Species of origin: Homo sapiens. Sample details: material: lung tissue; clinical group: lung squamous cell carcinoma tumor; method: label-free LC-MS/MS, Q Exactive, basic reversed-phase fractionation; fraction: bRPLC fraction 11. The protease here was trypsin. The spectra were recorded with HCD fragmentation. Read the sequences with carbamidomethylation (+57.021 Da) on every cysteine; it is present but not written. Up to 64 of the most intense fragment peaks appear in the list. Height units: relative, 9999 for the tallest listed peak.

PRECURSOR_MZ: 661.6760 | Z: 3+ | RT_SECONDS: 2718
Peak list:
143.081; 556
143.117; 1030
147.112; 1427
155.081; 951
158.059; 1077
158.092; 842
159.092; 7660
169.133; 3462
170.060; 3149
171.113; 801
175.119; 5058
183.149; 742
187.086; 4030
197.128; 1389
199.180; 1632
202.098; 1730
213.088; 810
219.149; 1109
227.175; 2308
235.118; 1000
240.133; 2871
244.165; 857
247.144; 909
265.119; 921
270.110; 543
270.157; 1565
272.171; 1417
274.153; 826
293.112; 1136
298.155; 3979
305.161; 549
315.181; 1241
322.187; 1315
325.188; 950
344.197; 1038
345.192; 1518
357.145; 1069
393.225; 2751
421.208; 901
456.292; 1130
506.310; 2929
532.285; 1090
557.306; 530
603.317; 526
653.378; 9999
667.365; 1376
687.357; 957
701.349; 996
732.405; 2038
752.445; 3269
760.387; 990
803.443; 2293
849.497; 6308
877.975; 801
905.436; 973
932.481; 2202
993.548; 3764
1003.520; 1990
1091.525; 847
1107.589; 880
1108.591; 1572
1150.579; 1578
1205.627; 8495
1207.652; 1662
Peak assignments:
175.119: y1
322.187: y2
393.225: y3
506.310: y4
653.378: y5
752.445: y6
849.497: y7
993.548: y9
1108.591: y10
1205.627: y11
603.317: y11^2
667.365: y12^2
158.092: y1-NH3
305.161: y2-NH3
760.387: b5-H2O
202.098: a1
169.133: int. PV-CO
197.128: int. PV
213.088: int. PD
219.149: int. VF-CO
247.144: int. VF
265.119: int. YE-CO
270.110: int. PDG
293.112: int. YE
344.197: int. PVF
421.208: int. KYE
159.092: Imm-W
Suggested sequence: [Carbamyl]-WKYEKPDGSPVFIAFR
Confidence: 98%
Modified residues: carbamylation on the N-terminus
Elemental formula: C95H135N23O24
Explained intensity: 56%
Organism: Homo sapiens
Measured neutral mass: 1982.006 Da